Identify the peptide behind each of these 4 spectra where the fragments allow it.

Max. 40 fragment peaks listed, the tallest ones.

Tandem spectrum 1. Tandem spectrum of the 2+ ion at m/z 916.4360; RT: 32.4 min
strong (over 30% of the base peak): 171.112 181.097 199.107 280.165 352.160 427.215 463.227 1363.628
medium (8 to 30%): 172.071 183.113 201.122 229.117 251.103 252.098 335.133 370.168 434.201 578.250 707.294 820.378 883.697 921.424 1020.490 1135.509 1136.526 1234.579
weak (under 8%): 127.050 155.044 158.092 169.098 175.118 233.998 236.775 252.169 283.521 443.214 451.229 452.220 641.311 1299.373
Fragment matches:
| m/z | ion |
|---|---|
| 175.12 | y1 +R |
| 463.23 | y5 |
| 578.25 | y6 +D |
| 707.29 | y7 +E |
| 820.38 | y8 +L |
| 921.42 | y9 +T |
| 1020.49 | y10 +V |
| 1135.51 | y11 +D |
| 1234.58 | y12 +V |
| 1363.63 | y13 +E |
| 172.07 | b2 +GN |
| 370.17 | b4 +PT |
| 158.09 | y1-NH3 |
| 155.04 | b2-NH3 |
| 252.10 | b3-NH3 |
| 352.16 | b4-H2O |
| 451.23 | b5-H2O |
| 171.11 | int PT-CO |
| 181.10 | int PT-H2O |
| 183.11 | int TV-H2O |
| 199.11 | int PT |
| 201.12 | int TV |
| 229.12 | int VE |
| 427.22 | int PTVE |
| 443.21 | int VEVD |
| 641.31 | int PTVEVD |
Putative peptide: GNPTVEVDVTLEDGSSGR
Confidence in the match: 0.99
PTMs: none
Intensity explained: 80%
From protein: Enolase (eno, A0A3G8M187)
Order not shown by the fragments: G1-N2, P3-T4, G14-G17

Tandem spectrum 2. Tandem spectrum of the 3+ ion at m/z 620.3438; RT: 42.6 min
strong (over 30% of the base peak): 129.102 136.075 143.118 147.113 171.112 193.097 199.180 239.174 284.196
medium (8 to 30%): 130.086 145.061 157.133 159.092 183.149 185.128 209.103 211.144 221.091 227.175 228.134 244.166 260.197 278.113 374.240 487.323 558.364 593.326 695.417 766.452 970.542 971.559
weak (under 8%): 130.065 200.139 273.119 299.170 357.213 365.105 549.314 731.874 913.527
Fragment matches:
| m/z | ion |
|---|---|
| 147.11 | y1 +K |
| 260.20 | y2 +L |
| 374.24 | y3 +N |
| 487.32 | y4 +L |
| 244.17 | y4 2+ |
| 558.36 | y5 +A |
| 695.42 | y6 +H |
| 766.45 | y7 +A |
| 913.53 | y8 +F |
| 970.54 | y9 +G |
| 593.33 | y11 2+ +SQ |
| 731.87 | y14 2+ +GYG |
| 171.11 | b2 +VA |
| 284.20 | b3 +I |
| 129.10 | y1-H2O |
| 130.09 | y1-NH3 |
| 357.21 | y3-NH3 |
| 143.12 | a2 |
| 145.06 | int GS |
| 157.13 | int AI-CO |
| 185.13 | int AI |
| 193.10 | int GY-CO |
| 199.18 | int II-CO |
| 200.14 | int LN-CO |
| 209.10 | int AH |
| 221.09 | int GY |
| 227.18 | int II |
| 228.13 | int LN |
| 273.12 | int GSQ |
| 278.11 | int GYG |
| 299.17 | int ALN |
| 136.08 | immonium Y |
Putative peptide: VAIIGYGSQGFAHALNLK
Confidence in the match: 0.99
PTMs: none
Intensity explained: 88%
From protein: Ketol-acid reductoisomerase (NADP(+)) (ilvC, A0A9W6GR54)
Order not shown by the fragments: V1-A2, G5-G7, S8-Q9

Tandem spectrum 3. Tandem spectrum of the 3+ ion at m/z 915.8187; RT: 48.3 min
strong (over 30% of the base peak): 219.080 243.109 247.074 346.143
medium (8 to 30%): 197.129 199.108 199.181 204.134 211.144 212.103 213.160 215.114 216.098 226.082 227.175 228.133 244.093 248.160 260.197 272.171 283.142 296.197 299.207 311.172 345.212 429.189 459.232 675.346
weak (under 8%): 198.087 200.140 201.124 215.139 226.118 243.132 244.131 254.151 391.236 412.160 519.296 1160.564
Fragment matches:
| m/z | ion |
|---|---|
| 260.20 | y2 +LK |
| 391.24 | y3 +M |
| 519.30 | y5 +GA |
| 247.07 | b2 +DM |
| 346.14 | b3 +V |
| 459.23 | b4 +L |
| 219.08 | a2 |
| 197.13 | int PV |
| 198.09 | int QS-H2O |
| 199.18 | int LL-CO |
| 212.10 | int NP |
| 213.16 | int VL |
| 215.14 | int LE-CO |
| 216.10 | int QS |
| 226.12 | int PQ |
| 227.18 | int LL |
| 243.13 | int LE |
| 244.13 | int SGV |
| 283.14 | int GPQ |
| 296.20 | int PVV |
| 311.17 | int VNP |
Putative peptide: DMVLLEQSGVNPVVVHGGGPQIGAMLK
Confidence in the match: 0.60

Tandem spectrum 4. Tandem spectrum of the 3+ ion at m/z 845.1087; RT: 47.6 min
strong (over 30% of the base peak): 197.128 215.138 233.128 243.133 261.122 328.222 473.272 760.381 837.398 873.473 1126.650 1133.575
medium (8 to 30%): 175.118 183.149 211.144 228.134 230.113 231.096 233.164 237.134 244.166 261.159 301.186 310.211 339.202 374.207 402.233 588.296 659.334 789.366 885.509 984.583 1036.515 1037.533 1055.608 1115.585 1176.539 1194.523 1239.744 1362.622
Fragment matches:
| m/z | ion |
|---|---|
| 244.17 | y2 +PK |
| 301.19 | y3 +G |
| 402.23 | y4 +T |
| 473.27 | y5 +A |
| 588.30 | y6 +D |
| 659.33 | y7 +A |
| 760.38 | y8 +T |
| 873.47 | y9 +I |
| 1133.58 | y11 +PY |
| 243.13 | b2 +IE |
| 228.13 | y5-H2O 2+ |
| 215.14 | a2 |
| 328.22 | a3 |
| 183.15 | int LP-CO |
| 211.14 | int LP |
| 230.11 | int TQ |
| 231.10 | int TE |
| 233.13 | int PY-CO |
| 261.12 | int PY |
| 374.21 | int LPY |
Putative peptide: IELSSATQTEINLPYITADATGPK
Confidence in the match: 0.90
PTMs: none
Intensity explained: 63%
Order not shown by the fragments: I1-E2, L3-L13, P14-Y15, P23-K24

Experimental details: Microbial communities from a methane-fed bioreactor using selenate as the electron acceptor were studied to link community members to methane oxidation and selenate reduction. Metagenomes from biological replicates served as the protein database for metaproteomic detection of expressed proteins. Digestion was done with trypsin. Fragmentation: HCD; instrument: Q Exactive Plus.